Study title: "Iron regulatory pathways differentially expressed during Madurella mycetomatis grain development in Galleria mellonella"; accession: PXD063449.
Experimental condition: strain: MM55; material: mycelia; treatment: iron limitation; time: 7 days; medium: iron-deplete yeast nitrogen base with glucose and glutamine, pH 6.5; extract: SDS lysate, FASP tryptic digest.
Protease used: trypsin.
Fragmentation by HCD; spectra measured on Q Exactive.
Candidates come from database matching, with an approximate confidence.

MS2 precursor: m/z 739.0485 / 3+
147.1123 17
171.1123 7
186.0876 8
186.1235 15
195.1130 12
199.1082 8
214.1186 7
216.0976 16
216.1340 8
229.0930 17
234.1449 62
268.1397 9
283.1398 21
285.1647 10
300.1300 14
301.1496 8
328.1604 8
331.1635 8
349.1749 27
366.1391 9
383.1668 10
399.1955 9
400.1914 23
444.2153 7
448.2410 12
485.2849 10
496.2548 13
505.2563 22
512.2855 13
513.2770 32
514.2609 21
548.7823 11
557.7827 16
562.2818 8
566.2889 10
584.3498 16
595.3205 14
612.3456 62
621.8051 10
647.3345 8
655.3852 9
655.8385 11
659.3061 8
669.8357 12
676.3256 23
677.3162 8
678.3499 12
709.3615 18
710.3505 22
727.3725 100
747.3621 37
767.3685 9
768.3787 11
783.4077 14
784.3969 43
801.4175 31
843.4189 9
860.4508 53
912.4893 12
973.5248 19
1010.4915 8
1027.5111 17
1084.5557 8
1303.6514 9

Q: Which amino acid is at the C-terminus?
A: The residue is lysine (K).

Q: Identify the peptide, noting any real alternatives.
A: QRDIVDGKDSQILANNVDSK
P(correct): 99%

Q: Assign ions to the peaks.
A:
- y1+, 147.1123
- int. AN, 186.0876
- int. GK, 186.1235
- int. NV, 214.1186
- int. SQ, 216.0976
- y2-H2O+, 216.1340
- int. NN, 229.0930
- y2+, 234.1449
- b2-NH3+, 268.1397
- b2+, 285.1647
- int. ANN, 300.1300
- int. DGK, 301.1496
- int. NNV, 328.1604
- y3-H2O+, 331.1635
- y3+, 349.1749
- b3-NH3+, 383.1668
- int. ANNV, 399.1955
- b3+, 400.1914
- y4+, 448.2410
- a4+, 485.2849
- b4-NH3+, 496.2548
- b9-H2O++, 505.2563
- b4+, 513.2770
- b9++, 514.2609
- b10++, 557.7827
- y5+, 562.2818
- a5+, 584.3498
- b5-NH3+, 595.3205
- b5+, 612.3456
- b11++, 621.8051
- y6-NH3+, 659.3061
- b12-NH3++, 669.8357
- y6+, 676.3256
- b12++, 678.3499
- b6-H2O+, 709.3615
- b6-NH3+, 710.3505
- b6+, 727.3725
- y7+, 747.3621
- b7-NH3+, 767.3685
- b7+, 784.3969
- y8-NH3+, 843.4189
- y8+, 860.4508
- b8+, 912.4893
- y9+, 973.5248
- b9-NH3+, 1010.4915
- b9+, 1027.5111
- y10-NH3+, 1084.5557
- y12+, 1303.6514

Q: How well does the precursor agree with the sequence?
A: theoretical_mz=739.0486; error=-0.2 ppm.